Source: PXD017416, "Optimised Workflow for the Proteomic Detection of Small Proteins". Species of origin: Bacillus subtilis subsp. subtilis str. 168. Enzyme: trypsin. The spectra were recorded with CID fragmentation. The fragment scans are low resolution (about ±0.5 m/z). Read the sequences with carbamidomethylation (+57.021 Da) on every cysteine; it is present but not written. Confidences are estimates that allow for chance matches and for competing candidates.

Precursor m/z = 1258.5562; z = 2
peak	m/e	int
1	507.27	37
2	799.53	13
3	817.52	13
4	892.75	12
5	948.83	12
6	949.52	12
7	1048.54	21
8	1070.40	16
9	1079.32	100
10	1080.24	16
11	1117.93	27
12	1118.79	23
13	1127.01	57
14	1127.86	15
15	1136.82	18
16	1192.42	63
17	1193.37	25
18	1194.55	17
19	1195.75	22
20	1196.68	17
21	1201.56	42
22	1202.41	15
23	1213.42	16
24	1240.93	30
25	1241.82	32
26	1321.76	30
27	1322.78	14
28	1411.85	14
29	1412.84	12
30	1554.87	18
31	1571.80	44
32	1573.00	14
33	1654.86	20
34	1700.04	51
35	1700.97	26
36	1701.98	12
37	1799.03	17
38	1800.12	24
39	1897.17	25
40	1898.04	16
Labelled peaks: 507.27 (y4), 1048.54 (y9), 1195.75 (y10), 1411.85 (y12), 1571.80 (y13), 1700.04 (y14), 1799.03 (y15), 1079.32 (y19^2+), 1136.82 (y20^2+), 817.52 (b8), 1321.76 (b12), 1654.86 (b15), 892.75 (b16^2+), 1897.17 (b17), 1127.01 (b20^2+), 1554.87 (y13-17), 799.53 (b8-18), 1192.42 (b21^2+ or b11), 1196.68 (y10 isotope), 1322.78 (b12 isotope), 1412.84 (y12 isotope), 1700.97 (y14 isotope), 1898.04 (b17 isotope)
Suggested sequence: LMDGATEVKCSEFGEELIKNMD - very strong
Modified residues: only the fixed ones | Calculated mass: 2515.1281 Da | Precursor error: -12.0 ppm | Intensity explained: 65% | Protein match: Isocitrate dehydrogenase [NADP] (icd, P39126) | Residues: 402-423 | Protein's organism: Bacillus subtilis | Order not fixed by the main ion series: L1-M2, G4-E7, S11-E12, G14-E15, K19-N20, M21-D22